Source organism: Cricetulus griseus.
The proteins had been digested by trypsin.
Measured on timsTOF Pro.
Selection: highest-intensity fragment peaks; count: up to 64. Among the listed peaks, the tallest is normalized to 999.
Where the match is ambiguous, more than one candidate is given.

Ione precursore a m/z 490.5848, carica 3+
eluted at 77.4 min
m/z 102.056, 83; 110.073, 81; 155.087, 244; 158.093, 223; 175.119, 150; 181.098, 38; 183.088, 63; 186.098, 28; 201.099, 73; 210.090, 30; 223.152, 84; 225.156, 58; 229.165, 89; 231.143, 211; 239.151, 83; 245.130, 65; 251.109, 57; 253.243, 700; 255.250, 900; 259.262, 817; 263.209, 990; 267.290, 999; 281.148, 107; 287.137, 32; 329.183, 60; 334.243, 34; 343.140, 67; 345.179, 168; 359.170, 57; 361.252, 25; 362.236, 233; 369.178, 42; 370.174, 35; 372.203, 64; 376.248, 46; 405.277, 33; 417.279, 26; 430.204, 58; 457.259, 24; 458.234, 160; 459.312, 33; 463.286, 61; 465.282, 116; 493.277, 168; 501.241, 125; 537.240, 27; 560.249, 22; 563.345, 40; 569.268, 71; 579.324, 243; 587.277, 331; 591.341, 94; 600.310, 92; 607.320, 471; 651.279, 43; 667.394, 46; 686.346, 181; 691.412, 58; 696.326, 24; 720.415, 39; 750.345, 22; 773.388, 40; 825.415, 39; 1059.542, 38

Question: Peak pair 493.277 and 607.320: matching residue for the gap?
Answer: Gap 114.043: asparagine (N), residue mass 114.043.

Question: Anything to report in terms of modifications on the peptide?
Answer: Yes, list a TMTpro tag on the N-terminus and oxidation on M8.

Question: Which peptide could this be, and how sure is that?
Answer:
1. [TMTpro]-GMNIVEAM[Oxidation]ER, probability 0.99

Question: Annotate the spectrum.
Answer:
- b3, 607.32
- y5-CH4SO, 587.28
- a3, 579.32
- b1, 362.24
- y1-NH3, 158.09
- y6-CH4SO, 686.35
- b2, 493.28
- y4-CH4SO, 458.23
- y1, 175.12
- a2, 465.28
- immonium E, 102.06
- y5, 651.28
- y9^3, 370.17
- a1, 334.24
- y2-NH3, 287.14
- y6, 750.35